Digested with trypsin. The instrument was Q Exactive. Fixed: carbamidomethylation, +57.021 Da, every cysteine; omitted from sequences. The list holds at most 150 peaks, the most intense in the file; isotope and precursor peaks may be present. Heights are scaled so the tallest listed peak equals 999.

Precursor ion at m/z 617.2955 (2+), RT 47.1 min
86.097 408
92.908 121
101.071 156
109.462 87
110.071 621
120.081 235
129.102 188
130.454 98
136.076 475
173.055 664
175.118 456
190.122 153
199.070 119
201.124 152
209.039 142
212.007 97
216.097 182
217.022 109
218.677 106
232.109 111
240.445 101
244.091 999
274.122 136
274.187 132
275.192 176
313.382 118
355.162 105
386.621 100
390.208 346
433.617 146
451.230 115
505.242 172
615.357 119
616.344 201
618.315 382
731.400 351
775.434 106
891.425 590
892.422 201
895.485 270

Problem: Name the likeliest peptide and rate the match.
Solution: DGAVCLLDQSR (confidence 0.99)

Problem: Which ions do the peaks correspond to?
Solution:
y_1 +R 175.118
y_3 +QS 390.208
y_6 +LLD 731.400
y_7 +C 891.425
b_2 +DG 173.055
b_3 +A 244.091
a_3 216.097
internal-CL 274.122
Imm-L/I 86.097
Imm-Q 101.071
y_7 M+1 892.422

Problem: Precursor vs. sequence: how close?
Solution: A theoretical m/z of 617.2982 puts the error at -4.4 ppm.

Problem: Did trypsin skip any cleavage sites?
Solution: There are none.